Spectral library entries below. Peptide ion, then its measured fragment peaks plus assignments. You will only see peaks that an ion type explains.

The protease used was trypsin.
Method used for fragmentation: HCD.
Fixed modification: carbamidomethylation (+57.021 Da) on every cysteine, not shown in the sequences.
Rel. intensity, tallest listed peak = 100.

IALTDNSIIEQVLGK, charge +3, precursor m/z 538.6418
129.1020 : 63 "y1-H2O"
130.0860 : 24 "y1-NH3"
147.1123 : 35 "y1"
157.1331 : 80 "a2"
185.1279 : 88 "b2"
186.1215 : 21 "y2-H2O"
204.1337 : 100 "y2"
298.2104 : 12 "b3"
299.0970 : 21 "internal-DNS-H2O"
317.1085 : 11 "internal-DNS"
317.2173 : 87 "y3"
331.1248 : 13 "internal-TDN"
339.1648 : 34 "internal-EQV-H2O"
357.1754 : 30 "internal-EQV"
371.1912 : 77 "internal-IEQ"
401.2028 : 10 "internal-ALTD"
416.2863 : 29 "y4"
418.1547 : 11 "internal-TDNS"
470.2624 : 30 "internal-IEQV"
527.3218 : 16 "y5-NH3"
544.3405 : 22 "y5"
655.3742 : 12 "y6-H2O"
673.3859 : 40 "y6"
697.3486 : 11 "b7-H2O"
786.4691 : 52 "y7"
Probability correct: 0.99